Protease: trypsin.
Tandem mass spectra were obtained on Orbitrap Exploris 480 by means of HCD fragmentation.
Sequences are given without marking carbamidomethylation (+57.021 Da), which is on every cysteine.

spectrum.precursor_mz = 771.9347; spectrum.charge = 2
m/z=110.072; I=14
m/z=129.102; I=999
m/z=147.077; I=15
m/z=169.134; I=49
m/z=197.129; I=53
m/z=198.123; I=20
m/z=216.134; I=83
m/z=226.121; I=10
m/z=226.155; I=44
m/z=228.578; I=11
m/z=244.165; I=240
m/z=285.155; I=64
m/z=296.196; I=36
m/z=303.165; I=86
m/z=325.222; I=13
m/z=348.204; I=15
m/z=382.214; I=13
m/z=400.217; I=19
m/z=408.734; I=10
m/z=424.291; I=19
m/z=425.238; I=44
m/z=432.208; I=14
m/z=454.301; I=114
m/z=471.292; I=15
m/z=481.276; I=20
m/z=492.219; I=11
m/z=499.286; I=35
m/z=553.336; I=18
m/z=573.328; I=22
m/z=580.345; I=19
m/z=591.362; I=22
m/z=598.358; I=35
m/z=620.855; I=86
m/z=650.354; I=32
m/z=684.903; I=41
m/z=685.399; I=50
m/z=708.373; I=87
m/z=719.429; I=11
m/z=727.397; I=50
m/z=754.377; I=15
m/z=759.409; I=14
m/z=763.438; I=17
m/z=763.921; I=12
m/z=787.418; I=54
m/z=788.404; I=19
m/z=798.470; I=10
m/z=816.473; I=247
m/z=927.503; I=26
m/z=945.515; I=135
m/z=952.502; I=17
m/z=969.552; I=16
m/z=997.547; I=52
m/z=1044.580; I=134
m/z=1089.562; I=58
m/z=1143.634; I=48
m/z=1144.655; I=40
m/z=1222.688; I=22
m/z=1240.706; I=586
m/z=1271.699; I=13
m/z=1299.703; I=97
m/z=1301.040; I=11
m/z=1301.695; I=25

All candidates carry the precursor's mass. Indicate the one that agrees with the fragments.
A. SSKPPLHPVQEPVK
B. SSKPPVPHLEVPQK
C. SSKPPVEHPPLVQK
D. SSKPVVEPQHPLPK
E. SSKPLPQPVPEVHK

The answer is D. In terms of matched b and y ions, the counts are 6 for A, 7 for B, 6 for C, 21 for D and 6 for E.

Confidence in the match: 99%
Assigned peaks:
imm. H 110.072
y1-H2O 129.102
a2 147.077
PV-CO internal 169.134
PV internal 197.129
SK-H2O internal 198.123
SK internal 216.134
y2-H2O 226.155
y2 244.165
b3-H2O 285.155
PVV internal 296.196
b3 303.165
KPV internal 325.222
HPL internal 348.204
b4-H2O 382.214
b4 400.217
y7 2+ 408.734
KPVV internal 424.291
PVVE internal 425.238
y4 454.301
a5 471.292
b5-H2O 481.276
EPQH internal 492.219
b5 499.286
b6-H2O 580.345
y5 591.362
b6 598.358
y11 2+ 620.855
b12 2+ 650.354
y12 2+ 684.903
y12 2+ iso1 685.399
y6 719.429
b7 727.397
y7 816.473
y8-H2O 927.503
y8 945.515
b9 952.502
y9 1044.580
b10 1089.562
y10 1143.634
y11-H2O 1222.688
y11 1240.706
a12 1271.699
b12 1299.703